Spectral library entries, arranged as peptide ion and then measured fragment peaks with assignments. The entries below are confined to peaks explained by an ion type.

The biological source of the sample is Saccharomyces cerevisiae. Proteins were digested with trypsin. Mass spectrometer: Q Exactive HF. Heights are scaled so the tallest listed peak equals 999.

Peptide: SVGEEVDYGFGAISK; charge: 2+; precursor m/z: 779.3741
{120.081, 171} imm(F)
{129.102, 180} y1-H2O
{136.076, 709} imm(Y)
{147.113, 115} y1
{159.113, 999} a2
{234.145, 254} y2
{242.150, 132} GAI internal
{262.119, 76} GFG internal
{286.140, 46} VGE internal
{316.113, 179} GEE internal
{333.155, 132} GFGA internal
{336.119, 56} DYG internal
{347.228, 166} y3
{418.270, 56} y4
{475.287, 189} y5
{622.357, 82} y6
{679.377, 206} y7
{842.440, 161} y8
{957.464, 170} y9
{1056.535, 50} y10
Confidence: firm

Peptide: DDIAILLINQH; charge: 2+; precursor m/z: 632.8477
{110.071, 300} imm(H)
{156.077, 838} y1
{185.128, 398} IA internal
{199.180, 321} IL-CO internal
{227.175, 394} IL internal
{231.061, 399} b2
{266.124, 82} y2-H2O
{267.109, 301} y2-NH3
{284.135, 101} y2
{300.154, 121} DIA internal
{316.149, 334} a3
{344.145, 999} b3
{381.150, 101} y3-NH3
{398.177, 293} y3
{411.299, 92} IAIL internal
{415.182, 512} b4
{511.261, 124} y4
Confidence: firm

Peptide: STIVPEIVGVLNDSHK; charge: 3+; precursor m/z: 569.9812
{129.102, 278} y1-H2O
{147.113, 128} y1
{161.092, 400} a2
{171.076, 334} b2-H2O
{189.087, 391} b2
{256.164, 169} VGV internal
{266.162, 243} y2-H2O
{270.180, 48} IVG internal
{284.159, 999} b3-H2O
{302.171, 228} b3
{326.171, 274} VPE internal
{340.187, 972} PEI internal
{353.191, 53} y3-H2O
{371.204, 381} y3
{411.259, 205} TIVP internal
{439.254, 194} IVPE internal
{454.166, 56} NDSH internal
{486.230, 145} y4
{496.276, 52} PEIVG internal
{583.249, 99} y5-NH3
{595.343, 112} PEIVGV internal
{600.274, 357} y5
{695.346, 148} y6-H2O
{713.356, 539} y6
{812.426, 145} y7
{851.436, 147} y8-H2O
{869.446, 870} y8
{968.516, 550} y9
{1081.600, 254} y10
{1210.646, 49} y11
{1211.646, 51} y11 iso1
Confidence: firm

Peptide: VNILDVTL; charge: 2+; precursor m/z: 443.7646
{72.081, 721} imm(V)
{86.097, 999} imm(L/I)
{132.102, 526} y1
{197.092, 42} b2-NH3
{200.139, 210} NI-CO internal
{214.118, 662} b2
{228.134, 133} NI internal
{233.150, 253} y2
{327.202, 291} b3
{342.202, 57} ILD internal
Confidence: good

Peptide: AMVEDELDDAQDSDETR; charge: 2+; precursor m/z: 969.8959
{175.090, 573} a2
{201.123, 190} VE-CO internal
{203.085, 729} b2
{217.082, 48} ED-CO internal
{227.066, 75} ED-H2O internal
{229.118, 283} VE internal
{243.133, 59} EL internal
{245.076, 241} ED internal
{276.167, 503} y2
{302.152, 171} b3
{344.144, 307} VED internal
{405.208, 461} y3
{607.267, 890} y5
{675.260, 68} b6
{705.268, 47} y6-NH3
{722.293, 421} y6
{832.341, 45} y7-H2O
{833.328, 64} y7-NH3
{850.349, 233} y7
{921.390, 999} y8
{1036.417, 615} y9
{1134.417, 79} y10-NH3
{1151.444, 666} y10
{1264.527, 541} y11
{1375.550, 93} y12-H2O
{1393.571, 176} y12
{1508.596, 274} y13
{1619.628, 58} y14-H2O
Confidence: firm